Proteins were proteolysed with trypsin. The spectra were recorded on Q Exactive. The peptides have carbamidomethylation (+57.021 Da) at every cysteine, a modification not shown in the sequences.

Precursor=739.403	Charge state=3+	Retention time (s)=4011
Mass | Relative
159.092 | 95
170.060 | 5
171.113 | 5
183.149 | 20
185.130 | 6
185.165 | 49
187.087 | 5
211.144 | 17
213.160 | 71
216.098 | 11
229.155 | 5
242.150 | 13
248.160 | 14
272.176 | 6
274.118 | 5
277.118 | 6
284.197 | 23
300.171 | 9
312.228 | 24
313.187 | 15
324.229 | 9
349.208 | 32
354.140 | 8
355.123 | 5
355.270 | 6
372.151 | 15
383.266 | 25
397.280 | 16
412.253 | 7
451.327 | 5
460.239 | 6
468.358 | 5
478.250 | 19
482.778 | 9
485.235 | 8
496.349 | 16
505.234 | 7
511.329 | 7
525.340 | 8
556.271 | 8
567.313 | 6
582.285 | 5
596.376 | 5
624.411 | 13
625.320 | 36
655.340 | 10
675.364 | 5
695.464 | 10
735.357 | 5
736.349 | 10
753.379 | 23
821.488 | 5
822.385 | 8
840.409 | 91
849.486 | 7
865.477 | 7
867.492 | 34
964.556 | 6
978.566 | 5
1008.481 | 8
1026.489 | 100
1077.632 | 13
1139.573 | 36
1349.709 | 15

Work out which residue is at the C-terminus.
Lysine, i.e. K.

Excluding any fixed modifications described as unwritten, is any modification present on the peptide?
No modifications to list.

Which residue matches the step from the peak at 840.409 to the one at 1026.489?
The gap comes to 186.080. The residue that fits is tryptophan (W), residue mass 186.079.

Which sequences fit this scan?
VLVALQAGDPLLWSQFETTK
Est. probability: 99%

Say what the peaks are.
- 159.092: immonium W
- 171.113: internal VA
- 183.149: internal PL-CO
- 185.130: internal AL
- 185.165: a2+
- 211.144: internal PL
- 213.160: b2+
- 216.098: internal SQ
- 242.150: internal LQ
- 248.160: y2+
- 272.176: internal LW-CO
- 274.118: internal WS
- 277.118: internal FE
- 284.197: internal LVA
- 300.171: internal LW
- 312.228: b3+
- 313.187: internal ALQ
- 324.229: internal PLL
- 349.208: y3+
- 355.270: a4+
- 372.151: internal QAGD
- 383.266: b4+
- 397.280: internal LVAL
- 412.253: internal VALQ
- 460.239: y4-H2O+
- 468.358: a5+
- 478.250: y4+
- 496.349: b5+
- 505.234: y8-NH3++
- 624.411: b6+
- 625.320: y5+
- 675.364: y11++
- 736.349: y6-NH3+
- 753.379: y6+
- 840.409: y7+
- 849.486: b9-H2O+
- 867.492: b9+
- 1008.481: y8-H2O+
- 1026.489: y8+
- 1077.632: b11+
- 1139.573: y9+
- 1349.709: y11+

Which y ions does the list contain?
y2, y3, y4, y5, y6, y7, y8, y9 and y11.

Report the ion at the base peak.
That peak, m/z 1026.489, is y8+: the last 8 residues (WSQFETTK), charge 1+.

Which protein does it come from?
Flp pilus assembly protein CpaB (MXAN_4652, Q1D3F5), residues 88 to 107.